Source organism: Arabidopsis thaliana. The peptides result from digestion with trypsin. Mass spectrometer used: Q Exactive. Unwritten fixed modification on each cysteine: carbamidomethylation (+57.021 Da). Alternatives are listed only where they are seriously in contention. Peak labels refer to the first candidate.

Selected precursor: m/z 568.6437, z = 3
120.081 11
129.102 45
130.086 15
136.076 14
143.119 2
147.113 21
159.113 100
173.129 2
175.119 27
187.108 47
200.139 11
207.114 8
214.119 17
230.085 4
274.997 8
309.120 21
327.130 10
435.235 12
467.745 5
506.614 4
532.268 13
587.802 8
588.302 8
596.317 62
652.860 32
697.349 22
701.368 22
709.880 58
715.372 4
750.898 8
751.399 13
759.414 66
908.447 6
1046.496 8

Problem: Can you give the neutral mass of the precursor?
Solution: Using (m/z − 1.00728) × 3, the mass is 1702.909 Da.

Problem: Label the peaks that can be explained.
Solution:
159.113: a2
759.414: y12^2
596.317: y9^2
709.880: y11^2
187.108: b2
652.860: y10^2
175.119: y1
701.368: y11-17^2
214.119: internal VN
136.076: imm. Y
532.268: y8^2
751.399: y12-17^2 13C
435.235: y3
750.898: y12-17^2
588.302: y9-17^2 13C
587.802: y9-17^2
1046.496: y8-17
467.745: y7^2
506.614: y12^3

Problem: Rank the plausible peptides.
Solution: SVVNIKENTQRPYR - very high